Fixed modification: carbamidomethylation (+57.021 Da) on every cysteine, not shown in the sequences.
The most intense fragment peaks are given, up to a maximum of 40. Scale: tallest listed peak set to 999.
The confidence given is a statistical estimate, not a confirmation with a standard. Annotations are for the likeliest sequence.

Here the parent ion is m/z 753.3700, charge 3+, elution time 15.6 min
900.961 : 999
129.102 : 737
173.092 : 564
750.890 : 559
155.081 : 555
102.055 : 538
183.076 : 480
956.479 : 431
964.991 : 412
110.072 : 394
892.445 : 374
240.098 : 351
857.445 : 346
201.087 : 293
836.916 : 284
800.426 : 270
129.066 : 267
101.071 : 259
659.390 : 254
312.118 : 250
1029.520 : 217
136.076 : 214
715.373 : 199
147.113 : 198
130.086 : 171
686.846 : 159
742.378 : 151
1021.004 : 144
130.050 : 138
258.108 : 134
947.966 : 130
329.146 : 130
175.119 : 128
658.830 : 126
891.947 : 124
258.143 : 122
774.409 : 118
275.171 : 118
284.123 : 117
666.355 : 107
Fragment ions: y1+ +K = 147.113, y2+ +Q = 275.171, y6+ = 774.409, y10++ = 658.830, y11++ +L = 715.373, y12++ +A = 750.890, y13++ +V = 800.426, y14++ +N = 857.445, y15++ +S = 900.961, y16++ +Q = 964.991, y17++ +E = 1029.520, b2+ +EA = 201.087, y1-H2O+ = 129.102, y1-NH3+ = 130.086, y2-NH3+ = 258.143, y12-NH3++ = 742.378, y15-NH3++ = 892.445, y16-NH3++ = 956.479, y17-NH3++ = 1021.004, b2-H2O+ = 183.076, b3-H2O+ = 312.118, a1+ = 102.055, a2+ = 173.092, int(EQ-H2O) = 240.098, int(EQ) = 258.108, int(AEQ) = 329.146, Imm-Q = 101.071
First choice: EAEQSNVALQREEDRVEQK - 0.99
Mods: none
Theoretical neutral mass: 2257.0935 Da
Matched intensity: 75%
Cleavages seen: 11 of 18
Organism: Homo sapiens
Precursor neutral mass: 2257.088 Da

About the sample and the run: The sample is from Homo sapiens. Sample conditions: strain: ZR-75-1; material: cultured breast cancer cells; health: breast carcinoma cell line; method: label-free LC-MS/MS, Q Exactive. Protease for the digest: trypsin. Ion dissociation was performed by HCD.